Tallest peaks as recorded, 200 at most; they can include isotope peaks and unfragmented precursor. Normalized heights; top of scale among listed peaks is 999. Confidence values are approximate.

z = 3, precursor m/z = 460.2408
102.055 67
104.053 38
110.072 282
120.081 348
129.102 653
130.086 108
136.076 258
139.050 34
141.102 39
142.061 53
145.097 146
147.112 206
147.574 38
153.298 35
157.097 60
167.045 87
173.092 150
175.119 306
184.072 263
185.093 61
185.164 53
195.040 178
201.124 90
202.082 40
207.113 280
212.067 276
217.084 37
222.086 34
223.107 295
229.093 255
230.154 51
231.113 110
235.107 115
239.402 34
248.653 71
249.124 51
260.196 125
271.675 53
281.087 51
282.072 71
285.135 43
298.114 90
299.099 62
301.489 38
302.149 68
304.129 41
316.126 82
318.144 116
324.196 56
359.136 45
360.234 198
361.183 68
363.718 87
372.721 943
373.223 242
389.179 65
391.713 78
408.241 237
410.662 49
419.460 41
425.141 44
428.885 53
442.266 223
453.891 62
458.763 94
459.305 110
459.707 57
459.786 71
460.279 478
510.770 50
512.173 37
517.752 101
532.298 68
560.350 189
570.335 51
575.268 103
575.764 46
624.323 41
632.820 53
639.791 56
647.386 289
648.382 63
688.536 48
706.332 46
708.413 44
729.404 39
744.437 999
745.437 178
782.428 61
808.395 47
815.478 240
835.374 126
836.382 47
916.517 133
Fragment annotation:
- immonium F, 120.081
- VG-CO internal, 129.102
- TA-CO internal, 145.097
- VG internal, 157.097
- TA internal, 173.092
- y1, 175.119
- NS-H2O internal, 184.072
- PS internal, 185.093
- TV internal, 201.124
- NS internal, 202.082
- SF-CO internal, 207.113
- b2-NH3, 212.067
- b2, 229.093
- y4(2+), 230.154
- FT-H2O internal, 231.113
- SF internal, 235.107
- FT internal, 249.124
- y5-H2O(2+), 271.675
- b3-H2O, 298.114
- b3-NH3, 299.099
- b3, 316.126
- y6(2+), 324.196
- y3, 360.234
- y7-H2O(2+), 363.718
- y7(2+), 372.721
- y7(2+) M+1, 373.223
- y8(2+), 408.241
- y10(2+), 532.298
- y5, 560.350
- y12-NH3(2+), 624.323
- y6, 647.386
- y7, 744.437
- y7 M+1, 745.437
- y8, 815.478
- y9, 916.517
Peptide candidates: {"NNSFTAPSTVGKR": "99%"}
Mods: none
Chemical formula: C58H95N19O20
Error: +0.4 ppm
Organism: Homo sapiens
Residues whose order the peaks leave open: G11-K12

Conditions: The sample under study is from Homo sapiens. Sample conditions: strain: HEK293; material: cultured cells; genotype: expressing wild-type SELENON (FLAG-tagged); treatment: sodium selenite; dose: 1 µM; extract: whole-cell lysate, gel-separated. Digestion protease: trypsin. Precursors were fragmented using HCD; instrument: Q Exactive.